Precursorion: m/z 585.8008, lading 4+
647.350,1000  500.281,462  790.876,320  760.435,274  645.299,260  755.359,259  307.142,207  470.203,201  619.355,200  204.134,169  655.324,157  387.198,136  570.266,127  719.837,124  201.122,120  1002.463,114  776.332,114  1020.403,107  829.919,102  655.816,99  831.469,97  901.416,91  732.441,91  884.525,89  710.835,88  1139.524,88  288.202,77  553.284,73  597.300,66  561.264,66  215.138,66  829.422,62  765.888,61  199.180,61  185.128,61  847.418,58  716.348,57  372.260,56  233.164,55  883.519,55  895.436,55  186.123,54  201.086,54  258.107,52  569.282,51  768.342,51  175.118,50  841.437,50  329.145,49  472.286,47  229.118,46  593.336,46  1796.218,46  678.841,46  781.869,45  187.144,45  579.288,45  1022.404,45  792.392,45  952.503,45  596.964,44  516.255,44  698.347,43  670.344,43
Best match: RTELFIAAEGIHTGQFVYCGK
Conf.: 99%
Other contenders: -
Monoisotopic mass: 2339.1732 Da
Precursor error: +0.4 ppm
Protein: Large ribosomal subunit protein uL2 (RPL8, P62917)
Order not fixed by the main ion series: R1-E3, G10-I11, G14-Q15, G20-K21
Fragment ions: 204.134 (y2); 307.142 (y3); 470.203 (y4); 569.282 (y5); 716.348 (y6); 901.416 (y8); 1002.463 (y9); 1139.524 (y10); 570.266 (y10^2); 655.324 (y12^2); 719.837 (y13^2); 755.359 (y14^2); 790.876 (y15^2); 847.418 (y16^2); 387.198 (b3); 500.281 (b4); 647.350 (b5); 760.435 (b6); 831.469 (b7); 186.123 (y2-H2O); 561.264 (y10-H2O^2); 710.835 (y13-H2O^2); 781.869 (y15-H2O^2); 472.286 (a4); 619.355 (a5); 732.441 (a6); 185.128 (internal IA); 201.086 (internal AE); 258.107 (internal AEG); 329.145 (internal AAEG)

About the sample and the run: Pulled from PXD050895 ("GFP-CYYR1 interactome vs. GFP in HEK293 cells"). The origin of the sample is Homo sapiens. Conditions of this sample: strain: HEK293; material: cell lysate; extract: GFP-Trap affinity pull-down. Protein cleavage by trypsin. Instrument: Q Exactive HF-X (fragmentation by HCD).